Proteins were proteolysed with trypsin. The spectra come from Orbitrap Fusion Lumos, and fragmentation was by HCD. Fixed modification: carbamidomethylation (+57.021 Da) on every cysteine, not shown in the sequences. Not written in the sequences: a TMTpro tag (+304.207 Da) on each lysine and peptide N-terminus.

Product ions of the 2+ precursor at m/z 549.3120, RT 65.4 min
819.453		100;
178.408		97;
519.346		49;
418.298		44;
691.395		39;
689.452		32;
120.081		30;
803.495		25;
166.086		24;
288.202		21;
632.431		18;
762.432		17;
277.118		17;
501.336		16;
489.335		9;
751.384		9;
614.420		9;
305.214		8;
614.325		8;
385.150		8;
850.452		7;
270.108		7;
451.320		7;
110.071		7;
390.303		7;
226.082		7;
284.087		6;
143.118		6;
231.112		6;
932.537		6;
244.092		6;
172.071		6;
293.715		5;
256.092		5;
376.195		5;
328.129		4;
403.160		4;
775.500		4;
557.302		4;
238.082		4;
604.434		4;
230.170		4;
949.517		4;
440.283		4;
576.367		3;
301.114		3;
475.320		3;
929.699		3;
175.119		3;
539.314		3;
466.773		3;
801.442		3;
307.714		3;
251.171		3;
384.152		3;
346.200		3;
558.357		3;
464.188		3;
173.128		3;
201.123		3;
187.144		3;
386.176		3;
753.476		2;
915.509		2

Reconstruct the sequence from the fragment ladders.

Neutral mass 1096.609 Da (precursor m/z 549.3120, 2+).

Beginning at a proton (1.007), read the b ions from the N-terminus:
b1 418.298: +417.291 = L/I with the terminal +304.21
b2 489.335: +71.037 = A
b3 576.367: +87.032 = S
b4 691.395: +115.028 = D
b5 762.432: +71.037 = A
b6 819.453: +57.021 = G
b7 932.537: +113.084 = L/I
Whole peptide (MH+, less water) minus the last b ion: 147.07 = F

Peptide match LASDAGIF; calc. mass 1096.609 Da. The masses do not tell L from I, so that choice is not read from the ladders.

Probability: 0.99
Peak annotations: 120.081 = Imm-F; 166.086 = y1; 244.092 = int. DAG; 305.214 = tag ion; 390.303 = a1; 418.298 = b1; 489.335 = b2; 558.357 = b3-H2O; 576.367 = b3; 691.395 = b4; 762.432 = b5; 801.442 = b6-H2O; 819.453 = b6; 932.537 = b7